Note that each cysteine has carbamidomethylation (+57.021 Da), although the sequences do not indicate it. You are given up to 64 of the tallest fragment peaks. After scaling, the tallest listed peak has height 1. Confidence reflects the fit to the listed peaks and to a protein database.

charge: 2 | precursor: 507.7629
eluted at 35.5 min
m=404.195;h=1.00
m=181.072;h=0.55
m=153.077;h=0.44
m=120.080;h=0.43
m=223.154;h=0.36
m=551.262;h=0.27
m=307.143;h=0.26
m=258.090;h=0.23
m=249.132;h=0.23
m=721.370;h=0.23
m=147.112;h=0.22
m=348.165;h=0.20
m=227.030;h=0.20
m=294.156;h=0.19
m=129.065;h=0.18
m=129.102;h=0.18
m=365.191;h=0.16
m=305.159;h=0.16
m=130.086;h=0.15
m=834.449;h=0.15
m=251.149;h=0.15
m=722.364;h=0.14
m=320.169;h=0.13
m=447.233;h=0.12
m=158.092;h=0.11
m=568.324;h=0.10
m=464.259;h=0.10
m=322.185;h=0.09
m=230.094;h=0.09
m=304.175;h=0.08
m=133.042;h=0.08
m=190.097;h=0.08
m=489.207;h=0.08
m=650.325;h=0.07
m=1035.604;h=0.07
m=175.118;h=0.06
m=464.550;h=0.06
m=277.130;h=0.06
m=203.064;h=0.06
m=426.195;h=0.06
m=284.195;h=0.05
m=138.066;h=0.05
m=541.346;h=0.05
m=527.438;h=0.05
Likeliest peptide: HVQWLM(+15.99)GK
Estimated confidence: highly likely, 90%
PTMs: oxidation on M6 | Elemental formula: C46H71N13O11S | Precursor mass error: -0.4 ppm | Matched intensity: 20% | Cleavages seen: 3 of 7 | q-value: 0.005 | Neutral mass: 1013.511 Da
Identified fragments: y1-H2O (129.102) | y1-NH3 (130.086) | y1 (147.112) | b3-NH3 (348.165) | b3 (365.191) | b7-NH3²⁺ (426.195) | y4-NH3 (447.233) | y4 (464.259) | b4 (551.262) | y5 (650.325)

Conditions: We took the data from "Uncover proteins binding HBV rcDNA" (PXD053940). Sample species: Homo sapiens. The sample: strain: HepG2-NTCP-K7; material: cell extract; time: 5 min; extract: streptavidin bead pull-down, urea elution. Protein cleavage by trypsin. Instrument = Orbitrap Exploris 480; fragmentation = HCD.